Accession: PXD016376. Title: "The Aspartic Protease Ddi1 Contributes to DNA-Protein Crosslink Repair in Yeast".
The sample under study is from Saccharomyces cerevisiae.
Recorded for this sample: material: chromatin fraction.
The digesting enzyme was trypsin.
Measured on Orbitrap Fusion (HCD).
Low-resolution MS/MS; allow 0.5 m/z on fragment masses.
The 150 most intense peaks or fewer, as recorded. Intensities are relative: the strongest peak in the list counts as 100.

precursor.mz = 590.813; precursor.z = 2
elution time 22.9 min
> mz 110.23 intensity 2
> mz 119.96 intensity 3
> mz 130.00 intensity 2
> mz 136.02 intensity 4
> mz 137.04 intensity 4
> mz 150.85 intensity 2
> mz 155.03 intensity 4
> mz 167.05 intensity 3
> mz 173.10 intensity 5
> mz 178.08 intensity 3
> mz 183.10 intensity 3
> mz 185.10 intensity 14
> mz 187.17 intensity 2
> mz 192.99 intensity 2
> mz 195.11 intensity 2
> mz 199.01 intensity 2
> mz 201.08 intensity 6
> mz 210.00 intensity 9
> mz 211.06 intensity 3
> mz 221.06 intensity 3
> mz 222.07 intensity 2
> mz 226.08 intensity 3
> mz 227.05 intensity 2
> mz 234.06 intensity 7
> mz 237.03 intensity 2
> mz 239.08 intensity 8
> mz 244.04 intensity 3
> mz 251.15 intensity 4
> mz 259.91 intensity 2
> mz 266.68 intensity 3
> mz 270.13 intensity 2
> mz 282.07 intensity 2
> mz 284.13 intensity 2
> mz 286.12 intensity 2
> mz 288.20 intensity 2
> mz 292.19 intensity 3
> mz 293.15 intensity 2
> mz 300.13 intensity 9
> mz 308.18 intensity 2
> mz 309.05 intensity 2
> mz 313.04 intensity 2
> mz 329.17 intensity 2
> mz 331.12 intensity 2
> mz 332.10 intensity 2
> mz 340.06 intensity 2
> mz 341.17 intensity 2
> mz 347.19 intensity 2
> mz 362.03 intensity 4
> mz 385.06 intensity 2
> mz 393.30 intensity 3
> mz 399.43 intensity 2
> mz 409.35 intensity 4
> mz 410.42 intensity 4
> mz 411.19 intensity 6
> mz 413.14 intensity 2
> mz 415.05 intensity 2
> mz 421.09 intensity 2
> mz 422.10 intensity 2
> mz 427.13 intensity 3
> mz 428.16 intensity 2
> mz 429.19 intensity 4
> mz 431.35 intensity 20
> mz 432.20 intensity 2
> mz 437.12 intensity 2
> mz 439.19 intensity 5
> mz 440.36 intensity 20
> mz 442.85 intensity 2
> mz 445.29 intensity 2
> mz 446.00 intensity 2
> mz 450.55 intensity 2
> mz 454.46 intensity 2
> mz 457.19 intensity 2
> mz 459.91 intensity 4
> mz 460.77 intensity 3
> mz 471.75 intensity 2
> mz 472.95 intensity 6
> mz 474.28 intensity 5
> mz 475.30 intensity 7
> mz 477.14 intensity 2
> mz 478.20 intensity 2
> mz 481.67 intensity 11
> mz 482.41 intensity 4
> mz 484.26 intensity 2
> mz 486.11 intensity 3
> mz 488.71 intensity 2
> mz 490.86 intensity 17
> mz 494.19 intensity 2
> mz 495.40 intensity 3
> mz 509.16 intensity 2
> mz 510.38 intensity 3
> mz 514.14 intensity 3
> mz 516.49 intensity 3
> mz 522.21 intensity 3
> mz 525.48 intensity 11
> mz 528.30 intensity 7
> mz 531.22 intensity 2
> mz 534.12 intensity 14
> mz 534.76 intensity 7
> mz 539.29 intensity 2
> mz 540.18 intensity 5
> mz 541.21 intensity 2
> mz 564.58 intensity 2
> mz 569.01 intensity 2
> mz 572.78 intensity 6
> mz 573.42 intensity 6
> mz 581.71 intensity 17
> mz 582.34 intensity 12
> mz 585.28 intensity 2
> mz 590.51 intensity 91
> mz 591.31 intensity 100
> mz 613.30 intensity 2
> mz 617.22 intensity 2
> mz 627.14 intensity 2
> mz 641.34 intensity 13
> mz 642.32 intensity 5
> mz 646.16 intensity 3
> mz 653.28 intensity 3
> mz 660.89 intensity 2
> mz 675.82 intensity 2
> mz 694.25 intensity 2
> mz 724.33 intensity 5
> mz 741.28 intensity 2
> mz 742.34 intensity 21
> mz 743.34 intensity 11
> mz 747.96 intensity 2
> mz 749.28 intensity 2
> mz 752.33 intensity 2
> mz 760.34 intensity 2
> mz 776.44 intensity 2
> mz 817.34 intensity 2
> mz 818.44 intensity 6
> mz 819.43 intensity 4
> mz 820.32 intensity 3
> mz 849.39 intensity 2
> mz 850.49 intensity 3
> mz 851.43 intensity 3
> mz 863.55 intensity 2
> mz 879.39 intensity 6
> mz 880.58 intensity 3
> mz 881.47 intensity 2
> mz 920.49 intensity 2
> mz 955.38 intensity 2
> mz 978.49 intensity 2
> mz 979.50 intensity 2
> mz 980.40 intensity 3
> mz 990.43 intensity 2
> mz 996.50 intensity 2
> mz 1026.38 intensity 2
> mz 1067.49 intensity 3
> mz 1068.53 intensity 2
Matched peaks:
- y1 +R[Label:13C(6)15N(4)], 185.10
- y2 +D, 300.13
- y3 +E, 429.19
- y4 +V, 528.30
- y5 +L, 641.34
- y6 +T, 742.34
- y7 +H, 879.39
- y7++, 440.36
- y8 +T, 980.40
- y8++, 490.86
- y9 +S, 1067.49
- y9++, 534.12
- b2 +IS, 201.08
- b4 +TH, 439.19
- b5 +T, 540.18
- b6 +L, 653.28
- b7 +V, 752.33
- b8 +E, 881.47
- b9 +D, 996.50
- y1-H2O, 167.05
- b2-H2O, 183.10
- b3-H2O, 284.13
- b4-H2O, 421.09
- b5-H2O, 522.21
- b9-H2O, 978.49
- b9-NH3, 979.50
- a2, 173.10
- precursor-H2O++, 581.71
- b5 iso1, 541.21
- y5 iso1, 642.32
- y6 iso1, 743.34
- y7 iso1, 880.58
- y9 iso1, 1068.53
Proposed peptide: ISTHTLVEDR[Label:13C(6)15N(4)] 0.99
Bonds covered: 9 of 9; Taxon: Saccharomyces cerevisiae; Residues whose order the peaks leave open: none